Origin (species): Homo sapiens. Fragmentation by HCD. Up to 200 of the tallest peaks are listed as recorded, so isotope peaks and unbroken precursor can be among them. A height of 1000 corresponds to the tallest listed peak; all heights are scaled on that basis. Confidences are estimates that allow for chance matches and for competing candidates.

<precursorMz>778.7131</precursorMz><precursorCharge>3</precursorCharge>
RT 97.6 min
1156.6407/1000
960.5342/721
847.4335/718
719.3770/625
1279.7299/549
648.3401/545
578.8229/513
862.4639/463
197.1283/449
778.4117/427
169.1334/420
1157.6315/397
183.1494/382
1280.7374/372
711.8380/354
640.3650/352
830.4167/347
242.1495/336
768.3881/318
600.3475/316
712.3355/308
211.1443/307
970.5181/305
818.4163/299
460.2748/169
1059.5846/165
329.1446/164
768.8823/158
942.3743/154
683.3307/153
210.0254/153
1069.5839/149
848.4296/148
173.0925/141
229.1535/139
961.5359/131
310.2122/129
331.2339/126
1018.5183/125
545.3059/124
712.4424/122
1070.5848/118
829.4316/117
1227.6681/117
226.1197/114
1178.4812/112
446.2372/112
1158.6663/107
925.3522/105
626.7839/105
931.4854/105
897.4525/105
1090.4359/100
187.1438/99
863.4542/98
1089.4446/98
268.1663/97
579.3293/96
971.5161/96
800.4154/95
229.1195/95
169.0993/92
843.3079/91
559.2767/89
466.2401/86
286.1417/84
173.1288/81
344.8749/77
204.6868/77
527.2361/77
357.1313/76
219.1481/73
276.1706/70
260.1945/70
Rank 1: ADSNENETVFAPVIQAGMEALK, probability 0.90
Chemical formula: C100H160N26O36S; Explained intensity: 46%; Taxon: Homo sapiens; Observed mass: 2333.117 Da
Identified fragments: 1156.6407 y11, 960.5342 y9, 847.4335 y8, 719.3770 y7, 648.3401 y6, 578.8229 y11^2+, 197.1283 int(PV), 169.1334 int(PV-CO), 830.4167 y8-NH3, 242.1495 int(IQ), 460.2748 y4, 1059.5846 y10, 942.3743 b9-H2O, 848.4296 y8 iso1, 961.5359 y9 iso1, 310.2122 int(PVI), 331.2339 y3, 829.4316 y8-H2O, 1227.6681 y12, 1178.4812 b11, 1090.4359 b10-NH3, 1089.4446 b10-H2O, 268.1663 int(APV), 579.3293 y11^2+ iso1, 843.3079 b8-H2O, 260.1945 y2